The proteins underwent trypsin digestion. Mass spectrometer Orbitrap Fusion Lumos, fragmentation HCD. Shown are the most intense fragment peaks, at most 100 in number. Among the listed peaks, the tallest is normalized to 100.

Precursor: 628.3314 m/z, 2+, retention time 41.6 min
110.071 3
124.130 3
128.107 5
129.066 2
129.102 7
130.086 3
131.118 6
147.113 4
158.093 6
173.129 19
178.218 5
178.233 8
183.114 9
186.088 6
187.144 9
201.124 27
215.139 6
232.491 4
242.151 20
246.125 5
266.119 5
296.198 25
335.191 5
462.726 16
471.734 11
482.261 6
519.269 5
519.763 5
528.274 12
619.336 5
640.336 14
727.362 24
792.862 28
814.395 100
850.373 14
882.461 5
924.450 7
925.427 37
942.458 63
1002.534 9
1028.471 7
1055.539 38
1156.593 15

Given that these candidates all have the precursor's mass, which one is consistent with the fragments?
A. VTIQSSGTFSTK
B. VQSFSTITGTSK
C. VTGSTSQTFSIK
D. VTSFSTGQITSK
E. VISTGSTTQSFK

VTIQSSGTFSTK (A). Per candidate, the matched b and y ions number 12 for A, 3 for B, 5 for C, 6 for D and 2 for E.

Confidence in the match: 99%
Marked peaks: y1 at 147.113, y3 at 335.191, y4 at 482.261, y6 at 640.336, y7 at 727.362, y8 at 814.395, y9 at 942.458, y9(2+) at 471.734, y10 at 1055.539, y10(2+) at 528.274, y11 at 1156.593, b2 at 201.124, y1-18 at 129.102, y1-17 at 130.086, y9-18 at 924.450, y9-17 at 925.427, y9-18(2+) at 462.726, y10-18(2+) at 519.269, y10-17(2+) at 519.763, b2-18 at 183.114, b3-18 at 296.198, a2 at 173.129, precursor-18(2+) at 619.336, int TI-28 at 187.144, int TI at 215.139, int IQ at 242.151